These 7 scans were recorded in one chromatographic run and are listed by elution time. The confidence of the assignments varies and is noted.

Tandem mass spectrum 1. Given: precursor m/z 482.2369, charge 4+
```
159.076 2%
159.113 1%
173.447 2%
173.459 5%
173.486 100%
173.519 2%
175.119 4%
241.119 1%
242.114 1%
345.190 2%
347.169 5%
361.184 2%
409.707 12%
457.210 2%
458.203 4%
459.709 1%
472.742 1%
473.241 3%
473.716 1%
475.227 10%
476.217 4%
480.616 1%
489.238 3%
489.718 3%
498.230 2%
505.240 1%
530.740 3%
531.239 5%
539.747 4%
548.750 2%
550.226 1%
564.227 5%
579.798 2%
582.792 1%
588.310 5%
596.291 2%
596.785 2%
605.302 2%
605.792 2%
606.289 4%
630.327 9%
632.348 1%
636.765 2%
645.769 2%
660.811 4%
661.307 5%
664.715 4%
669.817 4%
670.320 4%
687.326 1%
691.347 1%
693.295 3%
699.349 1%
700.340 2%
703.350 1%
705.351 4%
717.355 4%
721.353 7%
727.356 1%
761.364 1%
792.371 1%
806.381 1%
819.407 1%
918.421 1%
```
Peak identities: {"175.119": "y1 +R", "347.169": "y3 +GD", "475.227": "y4 +Q", "588.310": "y5 +I", "717.355": "y6 +E", "498.230": "b8^2+", "548.750": "b9^2+ +T", "669.817": "b11^2+ +LE", "458.203": "y4-17", "699.349": "y6-18", "687.326": "y12-18^2+", "489.718": "b8-17^2+", "539.747": "b9-18^2+", "596.291": "b10-18^2+", "596.785": "b10-17^2+", "660.811": "b11-18^2+", "661.307": "b11-17^2+", "670.320": "b11^2+ M+1"}
Call: QHRP[+15.9949]GQQM[+15.9949]TLEIQGDR
Confidence: 0.30

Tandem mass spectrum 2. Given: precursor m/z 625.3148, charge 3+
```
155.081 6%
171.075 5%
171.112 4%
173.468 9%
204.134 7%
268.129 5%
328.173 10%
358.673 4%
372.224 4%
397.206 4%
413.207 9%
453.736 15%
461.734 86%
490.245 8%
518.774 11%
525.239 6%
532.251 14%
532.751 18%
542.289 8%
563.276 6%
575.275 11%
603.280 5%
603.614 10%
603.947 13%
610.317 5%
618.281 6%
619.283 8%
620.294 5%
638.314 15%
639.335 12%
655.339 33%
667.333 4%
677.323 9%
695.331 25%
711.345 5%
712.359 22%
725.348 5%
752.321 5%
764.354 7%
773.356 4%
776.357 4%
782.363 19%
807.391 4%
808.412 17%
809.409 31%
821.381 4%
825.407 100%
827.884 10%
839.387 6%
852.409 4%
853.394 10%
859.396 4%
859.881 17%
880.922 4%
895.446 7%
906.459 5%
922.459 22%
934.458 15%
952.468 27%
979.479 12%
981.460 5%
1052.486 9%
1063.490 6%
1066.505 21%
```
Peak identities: {"204.134": "y2 +GK", "372.224": "y4 +PA", "542.289": "y6 +P[+15.9949]G", "655.339": "y7 +P[+15.9949]", "328.173": "y7^2+", "712.359": "y8 +G", "825.407": "y9 +P[+15.9949]", "413.207": "y9^2+", "922.459": "y10 +P", "461.734": "y10^2+", "979.479": "y11 +G", "490.245": "y11^2+", "1066.505": "y12 +S", "852.409": "y19^2+", "880.922": "y20^2+ +G", "171.112": "b2 +IG", "397.206": "b4 +P[+15.9949]P[+15.9949]", "638.314": "b7 +GPS", "695.331": "b8 +G", "808.412": "b9 +I", "895.446": "b10 +S", "952.468": "b11 +G", "620.294": "b7-18", "677.323": "b8-18", "934.458": "b11-18", "610.317": "a7", "155.081": "int. GP", "171.075": "int. GP[+15.9949]", "268.129": "int. P[+15.9949]GP"}
Call: IGP[+15.9949]P[+15.9949]GPSGISGPP[+15.9949]GP[+15.9949]P[+15.9949]GPAGK
Confidence: 0.50
Alternative assignments: IGPP[+15.9949]GP[+15.9949]SGISGPP[+15.9949]GP[+15.9949]P[+15.9949]GPAGK, probability 0.20
The peaks do not settle the modification site.

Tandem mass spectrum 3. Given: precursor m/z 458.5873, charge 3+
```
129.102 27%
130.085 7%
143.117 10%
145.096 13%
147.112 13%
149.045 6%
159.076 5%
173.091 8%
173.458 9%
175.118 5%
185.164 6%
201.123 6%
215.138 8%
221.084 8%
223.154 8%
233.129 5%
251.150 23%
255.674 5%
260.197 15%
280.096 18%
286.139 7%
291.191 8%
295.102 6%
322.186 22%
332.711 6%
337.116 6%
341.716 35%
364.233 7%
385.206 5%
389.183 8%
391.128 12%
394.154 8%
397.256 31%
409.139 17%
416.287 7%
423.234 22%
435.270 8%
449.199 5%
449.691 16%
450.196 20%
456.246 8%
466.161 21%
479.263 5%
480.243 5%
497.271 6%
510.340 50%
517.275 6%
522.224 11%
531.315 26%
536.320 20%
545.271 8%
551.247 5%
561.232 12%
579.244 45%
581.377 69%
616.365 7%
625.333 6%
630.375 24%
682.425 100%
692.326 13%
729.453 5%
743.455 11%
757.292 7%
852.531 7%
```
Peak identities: {"147.112": "y1 +K", "260.197": "y2 +I", "397.256": "y3 +H", "510.340": "y4 +L", "255.674": "y4^2+", "581.377": "y5 +A", "291.191": "y5^2+", "682.425": "y6 +T", "341.716": "y6^2+", "852.531": "y8 +GI", "280.096": "b2 +C[+47.9847]K", "409.139": "b3 +E", "522.224": "b4 +L", "579.244": "b5 +G", "692.326": "b6 +I", "129.102": "y1-18", "130.085": "y1-17", "332.711": "y6-18^2+", "391.128": "b3-18", "561.232": "b5-18", "480.243": "b9-18^2+", "551.247": "a5", "145.096": "int. TA-28", "173.091": "int. TA", "215.138": "int. IT", "223.154": "int. LH-28", "251.150": "int. LH", "322.186": "int. ALH", "364.233": "int. LHI", "423.234": "int. TALH", "435.270": "int. ALHI"}
Call: C[+47.9847]KELGITALHIK
Confidence: 0.90

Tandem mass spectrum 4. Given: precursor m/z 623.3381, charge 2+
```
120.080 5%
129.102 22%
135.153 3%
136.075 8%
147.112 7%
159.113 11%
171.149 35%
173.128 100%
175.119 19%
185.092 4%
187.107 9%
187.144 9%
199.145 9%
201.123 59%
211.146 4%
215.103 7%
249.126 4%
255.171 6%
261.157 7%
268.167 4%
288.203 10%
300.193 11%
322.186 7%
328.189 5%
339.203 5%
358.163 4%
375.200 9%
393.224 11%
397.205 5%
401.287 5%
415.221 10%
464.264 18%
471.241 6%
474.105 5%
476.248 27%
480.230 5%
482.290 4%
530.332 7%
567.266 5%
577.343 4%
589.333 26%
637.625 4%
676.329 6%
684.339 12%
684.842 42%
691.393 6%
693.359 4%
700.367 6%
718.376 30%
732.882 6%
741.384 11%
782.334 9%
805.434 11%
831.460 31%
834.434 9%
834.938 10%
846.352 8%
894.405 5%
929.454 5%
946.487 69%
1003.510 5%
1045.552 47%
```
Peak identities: {"147.112": "y1 +K", "261.157": "y2 +N", "375.200": "y3 +N", "476.248": "y4 +T", "589.333": "y5 +L", "718.376": "y6 +Q[+0.9840]", "831.460": "y7 +L", "946.487": "y8 +D", "1045.552": "y9 +V", "201.123": "b2 +SL", "300.193": "b3 +V", "415.221": "b4 +D", "129.102": "y1-18", "700.367": "y6-18", "929.454": "y8-17", "173.128": "a2", "187.107": "int. VD-28", "215.103": "int. VD", "328.189": "int. LVD", "358.163": "int. DLQ[+0.9840]"}
Call: SLVDLQ[+0.9840]LTNNK
Confidence: 0.99

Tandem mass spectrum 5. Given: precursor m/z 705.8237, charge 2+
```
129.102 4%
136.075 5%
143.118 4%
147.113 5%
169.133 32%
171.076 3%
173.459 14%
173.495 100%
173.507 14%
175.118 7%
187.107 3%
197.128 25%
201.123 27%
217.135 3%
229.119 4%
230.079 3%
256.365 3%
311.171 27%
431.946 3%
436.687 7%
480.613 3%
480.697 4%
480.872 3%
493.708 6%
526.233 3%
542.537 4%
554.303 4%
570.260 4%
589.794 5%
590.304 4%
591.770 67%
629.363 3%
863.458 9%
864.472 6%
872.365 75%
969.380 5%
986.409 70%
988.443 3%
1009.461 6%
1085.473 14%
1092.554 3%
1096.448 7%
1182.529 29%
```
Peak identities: {"175.118": "y1 +R", "872.365": "y6", "436.687": "y6^2+", "986.409": "y7 +N", "493.708": "y7^2+", "1085.473": "y8 +V", "1182.529": "y9 +P", "591.770": "y9^2+", "229.119": "b2 +DI", "969.380": "y7-17", "1009.461": "b9-64", "201.123": "a2", "169.133": "int. PV-28", "197.128": "int. PV", "311.171": "int. PVN", "136.075": "Imm-Y"}
Call: DIPVNP[+15.9949]M[+15.9949]C[+58.0055]IYR
Confidence: 0.70

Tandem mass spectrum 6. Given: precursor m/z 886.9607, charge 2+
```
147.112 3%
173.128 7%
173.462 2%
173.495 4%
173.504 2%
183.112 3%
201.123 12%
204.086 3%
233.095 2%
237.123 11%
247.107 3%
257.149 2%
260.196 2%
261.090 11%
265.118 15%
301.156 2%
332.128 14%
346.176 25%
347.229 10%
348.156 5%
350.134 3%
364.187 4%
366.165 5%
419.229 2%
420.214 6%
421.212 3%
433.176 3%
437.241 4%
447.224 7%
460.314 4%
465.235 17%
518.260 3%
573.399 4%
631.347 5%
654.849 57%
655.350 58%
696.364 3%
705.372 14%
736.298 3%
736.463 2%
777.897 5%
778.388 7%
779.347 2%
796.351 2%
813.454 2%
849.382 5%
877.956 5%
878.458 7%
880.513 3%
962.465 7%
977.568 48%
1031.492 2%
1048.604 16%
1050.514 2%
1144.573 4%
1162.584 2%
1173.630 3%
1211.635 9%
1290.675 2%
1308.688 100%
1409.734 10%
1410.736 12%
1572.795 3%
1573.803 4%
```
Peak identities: {"147.112": "y1 +K", "260.196": "y2 +I", "347.229": "y3 +S", "460.314": "y4 +I", "573.399": "y5 +L", "736.463": "y6 +Y", "880.513": "y8 +GS", "977.568": "y9 +P", "1048.604": "y10 +A", "1211.635": "y11 +M[+31.9898]", "1308.688": "y12 +P", "654.849": "y12^2+", "1409.734": "y13 +T", "705.372": "y13^2+", "1572.795": "y14 +Y", "201.123": "b2 +VT", "364.187": "b3 +Y", "465.235": "b4 +T", "796.351": "b7 +PM[+31.9898]A", "1290.675": "y12-18", "696.364": "y13-18^2+", "777.897": "y14-18^2+", "778.388": "y14-17^2+", "183.112": "b2-18", "346.176": "b3-18", "447.224": "b4-18", "173.128": "a2", "437.241": "a4", "877.956": "p-18^2+", "233.095": "int. PM[+31.9898]-28", "237.123": "int. TY-28", "247.107": "int. TY-18", "261.090": "int. PM[+31.9898]", "265.118": "int. TY", "332.128": "int. PM[+31.9898]A", "348.156": "int. TYT-18", "366.165": "int. TYT", "433.176": "int. TPM[+31.9898]A", "518.260": "int. PGSYL", "631.347": "int. PGSYLI", "655.350": "y12^2+ M+1", "878.458": "p-18^2+ M+1", "1410.736": "y13 M+1", "1573.803": "y14 M+1"}
Call: VTYTPM[+31.9898]APGSYLISIK
Confidence: 0.90

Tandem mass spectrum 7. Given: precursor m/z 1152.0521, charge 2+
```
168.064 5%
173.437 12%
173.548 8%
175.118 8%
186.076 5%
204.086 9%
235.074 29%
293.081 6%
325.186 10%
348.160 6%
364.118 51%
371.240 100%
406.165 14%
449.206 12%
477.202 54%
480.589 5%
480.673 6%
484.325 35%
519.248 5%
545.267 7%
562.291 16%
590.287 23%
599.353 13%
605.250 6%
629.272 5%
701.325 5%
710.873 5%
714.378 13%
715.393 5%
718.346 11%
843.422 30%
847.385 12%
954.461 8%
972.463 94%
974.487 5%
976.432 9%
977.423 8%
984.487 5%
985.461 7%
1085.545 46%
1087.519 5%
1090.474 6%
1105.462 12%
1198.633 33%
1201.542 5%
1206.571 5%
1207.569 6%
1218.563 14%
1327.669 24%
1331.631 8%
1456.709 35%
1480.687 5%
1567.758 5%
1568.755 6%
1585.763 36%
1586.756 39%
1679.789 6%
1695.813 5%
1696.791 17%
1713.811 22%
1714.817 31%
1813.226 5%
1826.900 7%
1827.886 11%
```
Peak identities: {"175.118": "y1 +R", "371.240": "y3 +PV", "484.325": "y4 +I", "599.353": "y5 +D", "714.378": "y6 +D", "843.422": "y7 +E", "972.463": "y8 +E", "1085.545": "y9 +I", "1198.633": "y10 +L", "1327.669": "y11 +E", "1456.709": "y12 +E", "1585.763": "y13 +E", "1713.811": "y14 +Q", "1826.900": "y15 +L", "235.074": "b2 +AM[+31.9898]", "364.118": "b3 +E", "477.202": "b4 +L", "590.287": "b5 +L", "718.346": "b6 +Q", "847.385": "b7 +E", "976.432": "b8 +E", "1105.462": "b9 +E", "1218.563": "b10 +L", "1331.631": "b11 +I", "954.461": "y8-18", "1567.758": "y13-18", "1695.813": "y14-18", "1696.791": "y14-17", "701.325": "b6-17", "1201.542": "b10-17", "449.206": "a4", "562.291": "a5", "293.081": "int. M[+31.9898]E", "406.165": "int. M[+31.9898]EL", "519.248": "int. M[+31.9898]ELL", "1568.755": "y13-18 M+1", "1586.756": "y13 M+1", "1714.817": "y14 M+1"}
Call: AM[+31.9898]ELLQEEELIEEDDIPVR
Confidence: 0.85

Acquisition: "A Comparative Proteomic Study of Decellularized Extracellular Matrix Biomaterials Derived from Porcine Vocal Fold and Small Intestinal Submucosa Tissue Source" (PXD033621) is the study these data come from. The analysed material came from Sus scrofa. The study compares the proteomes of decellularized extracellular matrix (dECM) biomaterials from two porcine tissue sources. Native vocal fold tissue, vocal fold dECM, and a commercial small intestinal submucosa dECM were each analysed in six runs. The sample: material: small intestinal submucosa; treatment: decellularized (commercial). Proteolysis was carried out with trypsin. Run on Orbitrap Fusion.